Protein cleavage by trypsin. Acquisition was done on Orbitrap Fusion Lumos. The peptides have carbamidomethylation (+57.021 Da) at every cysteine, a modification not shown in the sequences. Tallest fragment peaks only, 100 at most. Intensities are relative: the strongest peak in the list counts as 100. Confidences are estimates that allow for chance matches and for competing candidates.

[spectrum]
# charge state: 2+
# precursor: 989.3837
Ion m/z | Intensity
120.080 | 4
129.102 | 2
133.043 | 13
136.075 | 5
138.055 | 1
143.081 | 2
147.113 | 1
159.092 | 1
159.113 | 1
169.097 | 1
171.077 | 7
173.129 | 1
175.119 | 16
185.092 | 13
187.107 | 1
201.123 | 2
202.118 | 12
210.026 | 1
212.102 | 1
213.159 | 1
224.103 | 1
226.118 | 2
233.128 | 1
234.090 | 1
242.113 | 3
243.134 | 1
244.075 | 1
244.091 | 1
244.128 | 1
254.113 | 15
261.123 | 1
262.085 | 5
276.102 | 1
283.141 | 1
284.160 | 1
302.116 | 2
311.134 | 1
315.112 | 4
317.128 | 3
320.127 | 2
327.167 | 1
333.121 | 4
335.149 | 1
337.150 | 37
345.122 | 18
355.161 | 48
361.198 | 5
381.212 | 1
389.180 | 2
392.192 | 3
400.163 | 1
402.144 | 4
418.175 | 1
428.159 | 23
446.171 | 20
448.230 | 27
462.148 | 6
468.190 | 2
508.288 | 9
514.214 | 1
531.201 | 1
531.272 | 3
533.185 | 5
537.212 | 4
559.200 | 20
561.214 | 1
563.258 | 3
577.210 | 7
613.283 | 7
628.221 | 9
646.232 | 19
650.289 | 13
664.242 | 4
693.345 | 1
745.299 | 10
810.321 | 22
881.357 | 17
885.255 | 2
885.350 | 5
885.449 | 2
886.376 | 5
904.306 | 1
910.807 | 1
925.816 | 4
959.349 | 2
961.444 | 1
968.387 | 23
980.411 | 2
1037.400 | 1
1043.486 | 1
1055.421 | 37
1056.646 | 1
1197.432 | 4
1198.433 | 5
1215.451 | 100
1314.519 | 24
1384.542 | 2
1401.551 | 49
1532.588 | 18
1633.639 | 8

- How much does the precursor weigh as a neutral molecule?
  1976.753 Da, i.e. (m/z − 1.00728) × 2.

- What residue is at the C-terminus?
  R = arginine.

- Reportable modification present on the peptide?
  Yes, as follows: acetylation on the N-terminus.

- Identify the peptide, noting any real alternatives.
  {"(+42.01)-AACTMSVCSSACSDSWR": "99%"}

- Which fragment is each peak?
  133.043 -> C(cam) immonium, 159.092 -> W immonium, 159.113 -> int(SV-CO), 169.097 -> int(SV-H2O), 175.119 -> y1, 185.092 -> b2, 187.107 -> int(SV), 234.090 -> int(CT-CO), 244.075 -> int(CT-H2O), 262.085 -> int(CT), 302.116 -> int(TMS-H2O), 315.112 -> int(ACT-H2O), 317.128 -> a3, 320.127 -> int(TMS), 333.121 -> int(ACT), 345.122 -> b3, 361.198 -> y2, 418.175 -> a4, 428.159 -> b4-H2O, 446.171 -> b4, 448.230 -> y3, 559.200 -> b5-H2O, 563.258 -> y4, 577.210 -> b5, 646.232 -> b6-H2O, 650.289 -> y5, 664.242 -> b6, 745.299 -> b7-H2O, 810.321 -> y6, 881.357 -> y7, 968.387 -> y8, 1037.400 -> y9-H2O, 1055.421 -> y9, 1197.432 -> y10-H2O, 1198.433 -> y10-NH3, 1215.451 -> y10, 1314.519 -> y11, 1401.551 -> y12, 1532.588 -> y13, 1633.639 -> y14

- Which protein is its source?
  Keratin-associated protein 10-5 (KRTAP10-5, P60370), residues 2 to 18.

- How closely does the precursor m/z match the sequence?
  Calculation gives m/z 989.3815, hence an error of +2.2 ppm.